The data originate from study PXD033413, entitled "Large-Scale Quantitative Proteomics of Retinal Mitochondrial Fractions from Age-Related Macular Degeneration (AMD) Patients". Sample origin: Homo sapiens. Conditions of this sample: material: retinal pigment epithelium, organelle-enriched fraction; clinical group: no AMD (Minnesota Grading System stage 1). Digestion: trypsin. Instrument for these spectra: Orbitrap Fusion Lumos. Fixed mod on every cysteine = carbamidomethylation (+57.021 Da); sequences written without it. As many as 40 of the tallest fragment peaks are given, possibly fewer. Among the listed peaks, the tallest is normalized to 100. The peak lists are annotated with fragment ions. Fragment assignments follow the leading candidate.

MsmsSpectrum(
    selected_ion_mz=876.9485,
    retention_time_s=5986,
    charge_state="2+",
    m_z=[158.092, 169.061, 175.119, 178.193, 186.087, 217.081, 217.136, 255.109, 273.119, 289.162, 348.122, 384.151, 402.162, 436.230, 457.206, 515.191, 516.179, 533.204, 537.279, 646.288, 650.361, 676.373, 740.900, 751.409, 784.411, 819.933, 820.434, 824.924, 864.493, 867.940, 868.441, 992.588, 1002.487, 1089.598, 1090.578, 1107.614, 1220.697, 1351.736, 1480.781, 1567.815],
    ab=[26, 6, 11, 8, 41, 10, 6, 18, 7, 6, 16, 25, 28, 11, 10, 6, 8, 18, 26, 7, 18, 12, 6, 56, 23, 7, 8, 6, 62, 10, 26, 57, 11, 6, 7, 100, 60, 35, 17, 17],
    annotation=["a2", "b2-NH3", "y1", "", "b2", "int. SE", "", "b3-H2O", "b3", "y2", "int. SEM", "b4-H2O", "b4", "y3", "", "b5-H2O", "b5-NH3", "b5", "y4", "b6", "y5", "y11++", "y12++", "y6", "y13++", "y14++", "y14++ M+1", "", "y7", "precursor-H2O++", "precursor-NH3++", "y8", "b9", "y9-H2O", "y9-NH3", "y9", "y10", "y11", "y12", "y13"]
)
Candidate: NASEMIDKLTLTFNR
Assignment confidence: 99%
Other contenders: none found
Mods: none
Elemental formula: C75H125N21O25S
Precursor error: -2.9 ppm
Intensity explained: 96%
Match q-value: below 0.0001
Source protein: ATP synthase F(1) complex subunit gamma, mitochondrial (ATP5F1C, P36542)
Position in protein: 263-277
Measured neutral mass: 1751.882 Da